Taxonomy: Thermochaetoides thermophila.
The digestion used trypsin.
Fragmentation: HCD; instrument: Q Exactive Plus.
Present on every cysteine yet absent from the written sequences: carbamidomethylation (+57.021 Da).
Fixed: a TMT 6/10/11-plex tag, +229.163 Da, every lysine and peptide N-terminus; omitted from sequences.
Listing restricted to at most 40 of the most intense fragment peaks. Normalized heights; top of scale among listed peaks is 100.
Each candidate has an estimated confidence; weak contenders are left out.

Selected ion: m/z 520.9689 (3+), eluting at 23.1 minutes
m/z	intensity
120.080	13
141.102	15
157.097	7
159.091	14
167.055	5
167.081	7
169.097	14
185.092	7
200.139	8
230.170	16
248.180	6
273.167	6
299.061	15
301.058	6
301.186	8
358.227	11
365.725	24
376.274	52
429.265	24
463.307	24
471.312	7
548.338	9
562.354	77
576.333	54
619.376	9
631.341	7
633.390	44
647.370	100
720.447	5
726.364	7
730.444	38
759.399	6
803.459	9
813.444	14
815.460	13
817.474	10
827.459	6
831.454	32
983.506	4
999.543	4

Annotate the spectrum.
- b4, 647.370
- y2, 562.354
- b3, 576.333
- y1, 376.274
- y3, 633.390
- y4, 730.444
- b6, 831.454
- b2, 429.265
- y4++, 365.725
- whole tag, 230.170
- internal AP-CO, 141.102
- b6-H2O, 813.444
- internal AP, 169.097
- imm W, 159.091
- imm F, 120.080
- b1, 358.227
- y5, 817.474
- a6, 803.459
- a3, 548.338
- a4, 619.376
- internal PS, 185.092
- internal PS-CO, 157.097
- internal PS-H2O, 167.081
- y2-NH3++, 273.167
- b8, 999.543

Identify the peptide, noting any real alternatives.
QAFAPSPAWK
ID confidence: very high